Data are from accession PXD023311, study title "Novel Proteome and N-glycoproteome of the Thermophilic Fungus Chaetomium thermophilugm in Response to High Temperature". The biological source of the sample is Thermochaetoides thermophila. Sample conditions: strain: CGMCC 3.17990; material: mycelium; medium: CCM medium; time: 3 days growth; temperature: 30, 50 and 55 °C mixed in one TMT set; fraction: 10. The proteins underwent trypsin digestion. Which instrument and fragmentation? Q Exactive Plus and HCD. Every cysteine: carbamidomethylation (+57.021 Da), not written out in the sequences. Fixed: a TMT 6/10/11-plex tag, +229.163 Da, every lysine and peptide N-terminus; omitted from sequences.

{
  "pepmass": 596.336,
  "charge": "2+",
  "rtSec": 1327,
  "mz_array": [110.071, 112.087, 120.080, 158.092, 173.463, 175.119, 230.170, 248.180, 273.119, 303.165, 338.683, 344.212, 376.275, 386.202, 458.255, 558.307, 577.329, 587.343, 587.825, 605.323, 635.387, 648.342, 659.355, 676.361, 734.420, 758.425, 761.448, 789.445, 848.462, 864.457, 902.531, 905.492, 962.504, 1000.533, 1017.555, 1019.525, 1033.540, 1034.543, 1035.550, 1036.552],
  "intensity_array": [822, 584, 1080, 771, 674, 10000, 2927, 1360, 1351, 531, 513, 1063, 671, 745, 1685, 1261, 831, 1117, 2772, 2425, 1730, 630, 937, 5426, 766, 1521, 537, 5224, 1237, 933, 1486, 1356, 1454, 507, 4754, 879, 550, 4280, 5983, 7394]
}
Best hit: NNFALLDR, 99%
Modified residues: only the fixed ones | Calculated mass: 1190.6611 Da | Share of listed intensity explained: 57% | Bonds covered: 7 of 7 | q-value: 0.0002 | Protein: 26S proteasome regulatory subunit-like protein (CTHT_0016490, G0S2A0) | Location: 90-97 | Species: Chaetomium thermophilum | Measured neutral mass: 1190.657 Da | Residues the ladder does not order: none
Ions assigned: 112.087 [imm. R-17], 120.080 [imm. F], 158.092 [y1-17], 175.119 [y1], 230.170 [cleaved tag], 273.119 [y2-17], 344.212 [b1], 386.202 [y3-17], 458.255 [b2], 577.329 [a3], 587.825 [precursor-17(2+)], 605.323 [b3], 676.361 [b4], 734.420 [y6], 761.448 [a5], 789.445 [b5], 848.462 [y7], 902.531 [b6], 1000.533 [b7-17], 1017.555 [b7]
Probable second peptide in the scan: VNDTVFLR (2+, m/z 596.85): 558.307 [b3], 635.387 [y5], 659.355 [b4], 758.425 [b5], 864.457 [y7], 905.492 [b6]